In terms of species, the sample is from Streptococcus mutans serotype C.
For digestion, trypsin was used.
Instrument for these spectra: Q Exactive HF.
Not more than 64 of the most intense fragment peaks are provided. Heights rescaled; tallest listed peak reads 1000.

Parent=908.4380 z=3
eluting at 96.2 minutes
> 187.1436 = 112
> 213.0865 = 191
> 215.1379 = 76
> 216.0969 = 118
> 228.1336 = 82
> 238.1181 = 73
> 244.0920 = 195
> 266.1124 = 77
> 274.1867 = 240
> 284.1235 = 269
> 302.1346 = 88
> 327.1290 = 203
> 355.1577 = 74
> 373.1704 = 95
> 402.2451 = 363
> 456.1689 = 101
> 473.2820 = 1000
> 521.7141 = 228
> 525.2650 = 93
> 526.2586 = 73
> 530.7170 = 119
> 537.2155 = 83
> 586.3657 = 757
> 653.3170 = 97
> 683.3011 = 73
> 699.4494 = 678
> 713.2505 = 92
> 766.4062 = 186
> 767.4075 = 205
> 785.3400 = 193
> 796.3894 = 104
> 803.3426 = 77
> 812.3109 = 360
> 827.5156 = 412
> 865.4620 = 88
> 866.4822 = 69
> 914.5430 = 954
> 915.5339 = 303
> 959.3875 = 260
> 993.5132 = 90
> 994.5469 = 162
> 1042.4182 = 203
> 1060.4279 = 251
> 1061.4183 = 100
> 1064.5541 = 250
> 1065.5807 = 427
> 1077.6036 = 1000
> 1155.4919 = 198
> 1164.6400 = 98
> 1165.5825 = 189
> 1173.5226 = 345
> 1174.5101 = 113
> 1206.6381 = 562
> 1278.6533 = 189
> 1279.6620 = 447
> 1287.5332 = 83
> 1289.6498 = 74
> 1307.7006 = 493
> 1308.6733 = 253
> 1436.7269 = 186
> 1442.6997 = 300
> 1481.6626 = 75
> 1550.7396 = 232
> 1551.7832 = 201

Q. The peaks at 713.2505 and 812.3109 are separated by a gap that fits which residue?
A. Spacing 99.0604 -> valine (V), residue mass 99.0684.

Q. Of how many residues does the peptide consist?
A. 23 residues long.

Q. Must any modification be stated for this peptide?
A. Yes: carbamidomethylation on C1 and carbamidomethylation on C4.

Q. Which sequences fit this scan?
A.
- C[Carbamidomethyl]PHC[Carbamidomethyl]GTVFTINETEYSQLLAQVR (prob. 0.99)

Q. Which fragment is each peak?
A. TI-CO internal (187.1436) | TI internal (215.1379) | SQ internal (216.0969) | IN internal (228.1336) | NE internal (244.0920) | y2 (274.1867) | y3 (402.2451) | y4 (473.2820) | b9-H2O++ (521.7141) | b9++ (530.7170) | y5 (586.3657) | y6 (699.4494) | b6 (713.2505) | b7 (812.3109) | y7 (827.5156) | y8 (914.5430) | b8 (959.3875) | b9-H2O (1042.4182) | b9 (1060.4279) | y9 (1077.6036) | b10-H2O (1155.4919) | b10 (1173.5226) | y10 (1206.6381) | y11 (1307.7006) | y12 (1436.7269)

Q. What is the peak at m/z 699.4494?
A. The ion y6 gives the peak at m/z 699.4494; it corresponds to the last 6 residues (LLAQVR), charge 1+.

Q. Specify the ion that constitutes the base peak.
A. m/z 1077.6036 is due to y9, that is, the last 9 residues (YSQLLAQVR), charge 1+.

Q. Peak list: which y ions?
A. y2, y3, y4, y5, y6, y7, y8, y9, y10, y11 and y12.

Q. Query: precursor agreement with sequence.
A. Calculated m/z: 908.4354; error: +2.9 ppm.